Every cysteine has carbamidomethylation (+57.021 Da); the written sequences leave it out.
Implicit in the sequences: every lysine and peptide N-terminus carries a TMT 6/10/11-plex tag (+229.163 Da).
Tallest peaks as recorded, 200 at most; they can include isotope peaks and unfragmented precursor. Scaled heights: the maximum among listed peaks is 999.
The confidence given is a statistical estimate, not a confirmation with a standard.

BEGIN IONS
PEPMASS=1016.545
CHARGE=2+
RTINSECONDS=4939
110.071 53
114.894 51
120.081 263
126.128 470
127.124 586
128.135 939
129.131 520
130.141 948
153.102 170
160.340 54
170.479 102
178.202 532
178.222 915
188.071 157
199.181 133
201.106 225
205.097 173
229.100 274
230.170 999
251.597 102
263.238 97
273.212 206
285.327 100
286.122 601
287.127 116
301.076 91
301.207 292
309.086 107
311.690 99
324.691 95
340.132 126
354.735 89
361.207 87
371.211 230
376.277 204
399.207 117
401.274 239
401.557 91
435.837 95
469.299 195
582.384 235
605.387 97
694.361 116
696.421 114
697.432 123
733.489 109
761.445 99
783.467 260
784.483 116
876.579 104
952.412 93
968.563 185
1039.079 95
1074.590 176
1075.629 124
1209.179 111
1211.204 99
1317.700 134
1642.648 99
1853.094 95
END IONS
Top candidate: APALGGSFSGLEPMGLLW [favoured]
Observed mass: 2031.075 Da
Assignments:
m/z 120.081: F immonium
m/z 126.128: tag reporter
m/z 127.124: tag reporter
m/z 128.135: tag reporter
m/z 129.131: tag reporter
m/z 130.141: tag reporter
m/z 205.097: y1
m/z 230.170: tag ion
m/z 273.212: a1
m/z 301.207: b1
m/z 469.299: b3
m/z 582.384: b4
m/z 696.421: b6
m/z 783.467: b7
m/z 1074.590: b10

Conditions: The sample was obtained from Mus musculus. The sample: run type: fraction series; material: soleus muscle. Protease for the digest: trypsin. Precursors were fragmented using HCD; instrument: LTQ Orbitrap Elite.